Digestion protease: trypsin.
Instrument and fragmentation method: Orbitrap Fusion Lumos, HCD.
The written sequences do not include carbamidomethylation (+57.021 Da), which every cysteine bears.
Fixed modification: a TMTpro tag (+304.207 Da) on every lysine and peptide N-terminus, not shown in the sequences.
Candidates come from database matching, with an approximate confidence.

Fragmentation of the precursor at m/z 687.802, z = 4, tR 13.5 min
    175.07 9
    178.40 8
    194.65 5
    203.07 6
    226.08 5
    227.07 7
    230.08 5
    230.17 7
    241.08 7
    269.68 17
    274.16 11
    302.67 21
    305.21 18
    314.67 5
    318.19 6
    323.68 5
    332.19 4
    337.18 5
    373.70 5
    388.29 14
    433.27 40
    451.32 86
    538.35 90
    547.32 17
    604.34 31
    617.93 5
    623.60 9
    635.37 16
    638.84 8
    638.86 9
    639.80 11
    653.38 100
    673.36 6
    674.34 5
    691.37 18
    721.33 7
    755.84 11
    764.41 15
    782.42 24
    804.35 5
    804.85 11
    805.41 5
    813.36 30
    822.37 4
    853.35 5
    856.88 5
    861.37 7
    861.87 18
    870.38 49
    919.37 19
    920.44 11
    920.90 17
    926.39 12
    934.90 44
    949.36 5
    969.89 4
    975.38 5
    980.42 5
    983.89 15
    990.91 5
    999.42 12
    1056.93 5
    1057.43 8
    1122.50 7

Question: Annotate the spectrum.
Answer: 653.38 [y3+], 538.35 [y2+], 451.32 [y1+], 870.38 [b13-H3PO4++], 934.90 [b14-H3PO4++], 433.27 [b1+], 604.34 [b3+], 813.36 [b12-H3PO4++], 782.42 [y4+], 919.37 [b13++], 691.37 [b4+], 305.21 [intact tag], 269.68 [y2++], 547.32 [b2+], 635.37 [y3-H2O+], 983.89 [b14++], 764.41 [y4-H2O+], 999.42 [b15-H3PO4++], 755.84 [b11-H3PO4++], 639.80 [b9++], 920.44 [b6+], 175.07 [int DS-CO], 1057.43 [b16-H3PO4++ M+1], 1122.50 [b8+], 721.33 [b10++], 318.19 [y3-H2O++], 673.36 [b4-H2O+], 203.07 [int DS], 975.38 [b14-NH3++], 674.34 [b4-NH3+], 805.41 [b5+], 980.42 [y14-H3PO4++], 1056.93 [b16-H3PO4++], 230.08 [int ND], 822.37 [y11-H3PO4++]

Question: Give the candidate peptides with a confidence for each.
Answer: {"QNGSNDSDRYS[Phospho]DNEEDSK": "99%"}

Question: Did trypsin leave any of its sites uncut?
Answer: 1, after R9.

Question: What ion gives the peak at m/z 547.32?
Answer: The identity of the m/z 547.32 peak is b2+: the first 2 residues (QN), charge 1+.